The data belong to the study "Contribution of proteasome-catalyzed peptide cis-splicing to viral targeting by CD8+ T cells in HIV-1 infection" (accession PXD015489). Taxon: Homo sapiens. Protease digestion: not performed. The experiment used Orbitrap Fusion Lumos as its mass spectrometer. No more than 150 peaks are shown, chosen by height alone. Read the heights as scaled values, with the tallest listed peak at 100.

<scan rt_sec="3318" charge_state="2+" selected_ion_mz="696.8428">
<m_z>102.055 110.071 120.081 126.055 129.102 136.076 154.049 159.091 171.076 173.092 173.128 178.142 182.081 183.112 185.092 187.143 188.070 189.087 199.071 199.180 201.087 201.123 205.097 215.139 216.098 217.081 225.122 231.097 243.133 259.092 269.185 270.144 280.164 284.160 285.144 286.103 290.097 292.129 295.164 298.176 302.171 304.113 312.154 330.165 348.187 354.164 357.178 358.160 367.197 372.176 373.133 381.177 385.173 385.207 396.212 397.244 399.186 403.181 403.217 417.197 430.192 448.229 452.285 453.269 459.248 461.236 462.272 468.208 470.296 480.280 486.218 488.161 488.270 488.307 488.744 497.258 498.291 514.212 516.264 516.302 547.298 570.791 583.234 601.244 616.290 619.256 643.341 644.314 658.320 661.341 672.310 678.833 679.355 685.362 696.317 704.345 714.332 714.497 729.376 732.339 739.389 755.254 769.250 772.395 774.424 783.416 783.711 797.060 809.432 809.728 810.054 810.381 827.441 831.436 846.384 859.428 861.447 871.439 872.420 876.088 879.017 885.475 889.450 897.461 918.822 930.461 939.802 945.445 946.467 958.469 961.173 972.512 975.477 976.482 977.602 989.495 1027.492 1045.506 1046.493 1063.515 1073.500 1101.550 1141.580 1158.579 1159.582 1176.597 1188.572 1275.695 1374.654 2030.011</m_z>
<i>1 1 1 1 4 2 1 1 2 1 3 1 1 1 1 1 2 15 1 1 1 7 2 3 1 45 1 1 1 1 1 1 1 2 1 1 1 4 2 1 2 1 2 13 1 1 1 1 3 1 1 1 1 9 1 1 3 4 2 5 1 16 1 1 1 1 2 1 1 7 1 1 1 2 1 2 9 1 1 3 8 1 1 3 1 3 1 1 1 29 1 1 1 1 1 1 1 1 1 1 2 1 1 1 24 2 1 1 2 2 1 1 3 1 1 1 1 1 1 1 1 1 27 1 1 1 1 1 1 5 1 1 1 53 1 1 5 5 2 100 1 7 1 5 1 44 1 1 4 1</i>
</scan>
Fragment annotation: 205.097 (y1 +W), 292.129 (y2 +S), 448.229 (y3 +R), 547.298 (y4 +V), 661.341 (y5 +N), 774.424 (y6 +I), 889.450 (y7 +D), 976.482 (y8 +S), 488.744 (y8^2), 1063.515 (y9 +S), 1176.597 (y10 +L), 217.081 (b2 +SE), 330.165 (b3 +L), 417.197 (b4 +S), 619.256 (b6 +SD), 732.339 (b7 +I), 846.384 (b8 +N), 945.445 (b9 +V), 1101.550 (b10 +R), 1188.572 (b11 +S), 644.314 (y5-17), 871.439 (y7-18), 872.420 (y7-17), 958.469 (y8-18), 1045.506 (y9-18), 1046.493 (y9-17), 1158.579 (y10-18), 199.071 (b2-18), 312.154 (b3-18), 399.186 (b4-18), 486.218 (b5-18), 601.244 (b6-18), 714.332 (b7-18), 189.087 (a2), 302.171 (a3), 704.345 (a7), 173.128 (internal LS-28), 183.112 (internal LS-18), 201.123 (internal LS), 215.139 (internal EL-28), 225.122 (internal EL-18), 243.133 (internal EL), 290.097 (internal SSD), 403.181 (internal LSSD), 430.192 (internal SDIN), 102.055 (imm E), 159.091 (imm W), 1159.582 (y10-18 M+1)
Ranking:
* SELSSDINVRSW - 0.99
Modified residues: none | Molecular formula: C59H93N17O22 | Theoretical neutral mass: 1391.6681 Da | Error: +2.1 ppm | Share of listed intensity explained: 77% | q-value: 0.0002 | Stretches of unproven order: S1-E2